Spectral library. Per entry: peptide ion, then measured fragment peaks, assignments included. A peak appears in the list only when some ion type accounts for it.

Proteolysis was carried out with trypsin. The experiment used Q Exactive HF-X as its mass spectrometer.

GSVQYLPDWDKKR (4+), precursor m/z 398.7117
136.0750	0.71 (immonium Y)
159.0910	0.40 (immonium W)
175.1190	0.64 (y_1)
226.1180	0.29 (b_3-H2O)
303.2130	0.20 (y_2)
366.7100	0.34 (y_5(2+))
372.1880	0.17 (b_4)
424.2220	0.14 (y_6(2+))
431.3080	0.73 (y_3)
463.7450	0.19 (y_7-H2O(2+))
472.7500	1.00 (y_7(2+))
514.1920	0.17 (internal PDWD)
517.2400	0.14 (b_5-H2O)
535.2490	0.18 (b_5)
546.3350	0.71 (y_4)
732.4140	0.70 (y_5)
847.4400	0.40 (y_6)
Probability correct: 99%